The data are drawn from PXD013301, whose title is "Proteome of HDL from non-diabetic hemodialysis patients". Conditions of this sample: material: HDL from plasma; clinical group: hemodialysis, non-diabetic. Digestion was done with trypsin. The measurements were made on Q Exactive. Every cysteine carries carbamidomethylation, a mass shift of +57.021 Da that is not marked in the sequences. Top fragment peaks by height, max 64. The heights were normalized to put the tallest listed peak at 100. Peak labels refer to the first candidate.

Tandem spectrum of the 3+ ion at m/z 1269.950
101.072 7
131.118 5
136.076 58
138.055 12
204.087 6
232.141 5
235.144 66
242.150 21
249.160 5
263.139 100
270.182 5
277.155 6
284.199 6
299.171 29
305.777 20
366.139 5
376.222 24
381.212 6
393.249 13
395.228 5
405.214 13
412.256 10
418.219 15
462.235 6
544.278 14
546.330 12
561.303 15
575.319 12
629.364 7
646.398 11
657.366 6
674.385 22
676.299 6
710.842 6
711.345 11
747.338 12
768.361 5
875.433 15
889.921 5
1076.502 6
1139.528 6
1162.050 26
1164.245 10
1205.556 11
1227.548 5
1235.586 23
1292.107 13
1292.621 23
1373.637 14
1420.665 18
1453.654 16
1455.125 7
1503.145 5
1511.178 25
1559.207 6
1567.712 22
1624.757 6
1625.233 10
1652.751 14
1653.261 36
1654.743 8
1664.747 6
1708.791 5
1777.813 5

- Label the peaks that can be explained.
  imm(Q) = 101.072, imm(Y) = 136.076, y2 = 232.141, a2 = 235.144, internal LQ = 242.150, internal YL-CO = 249.160, b2 = 263.139, internal YL = 277.155, internal LQG = 299.171, b3 = 376.222, internal YLQ = 405.214, internal LQGL = 412.256, y3 = 418.219, internal YLQG = 462.235, b5-NH3 = 544.278, b5 = 561.303, b6-NH3 = 657.366, b6 = 674.385, y5 = 676.299, y12 2+ = 710.842, y6 = 747.338, y13 2+ = 768.361, y7 = 875.433, y19 2+ = 1076.502, y21 2+ = 1162.050, y10 = 1205.556, y22 2+ = 1235.586, y23 2+ = 1292.107, y24 2+ = 1373.637, y12 = 1420.665, y25 2+ = 1453.654, y26 2+ = 1511.178, y27-NH3 2+ = 1559.207, y27 2+ = 1567.712, y29 2+ = 1652.751, y29 2+ 13C = 1653.261, y14 = 1664.747, y15 = 1777.813

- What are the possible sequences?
  VYLQGLIDCYLFGNSSTVLEDSKSNEKAEEWGR
Estimated confidence: confident, 99%

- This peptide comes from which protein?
  Serum amyloid A-4 protein (SAA4, P35542), residues 81 to 113.